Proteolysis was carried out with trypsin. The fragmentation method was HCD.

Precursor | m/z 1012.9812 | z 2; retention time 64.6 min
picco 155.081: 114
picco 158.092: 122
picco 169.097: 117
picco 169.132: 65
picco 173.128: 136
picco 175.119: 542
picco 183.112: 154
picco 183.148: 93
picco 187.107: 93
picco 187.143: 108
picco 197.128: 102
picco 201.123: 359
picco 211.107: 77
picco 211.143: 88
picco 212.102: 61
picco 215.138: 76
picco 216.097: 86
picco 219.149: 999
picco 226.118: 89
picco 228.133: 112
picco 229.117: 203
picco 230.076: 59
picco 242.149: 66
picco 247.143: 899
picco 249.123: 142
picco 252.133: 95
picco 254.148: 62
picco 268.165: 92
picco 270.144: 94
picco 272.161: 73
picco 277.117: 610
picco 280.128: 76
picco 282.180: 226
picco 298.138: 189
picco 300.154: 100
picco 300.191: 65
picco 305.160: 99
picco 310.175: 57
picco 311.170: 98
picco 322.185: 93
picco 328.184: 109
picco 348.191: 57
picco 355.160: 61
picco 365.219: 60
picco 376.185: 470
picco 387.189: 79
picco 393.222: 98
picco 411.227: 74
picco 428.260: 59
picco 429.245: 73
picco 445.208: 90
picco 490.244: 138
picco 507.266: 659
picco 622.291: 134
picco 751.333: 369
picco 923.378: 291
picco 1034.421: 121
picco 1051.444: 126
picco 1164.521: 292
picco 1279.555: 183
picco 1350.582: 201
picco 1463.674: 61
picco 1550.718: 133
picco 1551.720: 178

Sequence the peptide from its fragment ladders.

Precursor m/z = 1012.9812, charge = 2+, neutral mass = 2023.948 Da.

Beginning at water plus a proton (19.018), read the y ions from the C-terminus:
y1 175.119: +156.101 = R
y2 322.185: +147.066 = F
y3 393.222: +71.037 = A
y4 507.266: +114.044 = N
y5 622.291: +115.025 = D
y6 751.333: +129.042 = E
y8 923.378: +172.045 = tentatively D + G, order unknown
y9 1051.444: +128.066 = Q
y10 1164.521: +113.077 = L/I
y11 1279.555: +115.034 = D
y12 1350.582: +71.027 = A
y13 1463.674: +113.092 = L/I
y14 1550.718: +87.044 = S
Subtract the last y ion from the whole peptide (MH+): 474.24 = unidentified residues

With a proton (1.007) as the starting point, the b ladder from the N-terminus reads:
b2 247.143: +246.136 = tentatively F + V, order unknown
b3 376.185: +129.042 = E

Joining the ladders at b 376.185 and y 1550.718: 99.06 = V

Together the steps give (246.136 Da)EVSLADLQ(172.045 Da)EDNAFR, with each open stretch written as its mass. Leu and Ile weigh the same, so both are written L.

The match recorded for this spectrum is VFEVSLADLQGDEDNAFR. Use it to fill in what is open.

Gap 246.136 -> VF (246.137)
Gap 172.045 -> GD (172.048)
Whole peptide: calculated 2023.949 Da, measured 2023.948.

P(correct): 99%
Peak identities: y1 175.119; y2 322.185; y3 393.222; y4 507.266; y5 622.291; y6 751.333; y8 923.378; y9 1051.444; y10 1164.521; y11 1279.555; y12 1350.582; y13 1463.674; y14 1550.718; b2 247.143; b3 376.185; y1-NH3 158.092; y2-NH3 305.160; y4-NH3 490.244; y9-NH3 1034.421; a2 219.149; a3 348.191; int. VS-H2O 169.097; int. SL-CO 173.128; int. SL-H2O 183.112; int. VS 187.107; int. SL 201.123; int. EV-H2O 211.107; int. EV 229.117; int. DN 230.076; int. LQ 242.149; int. FE-CO 249.123; int. SLA-H2O 254.148; int. SLA 272.161; int. FE 277.117; int. VSL-H2O 282.180; int. LAD 300.154; int. VSL 300.191; int. SLAD 387.189; y14 M+1 1551.720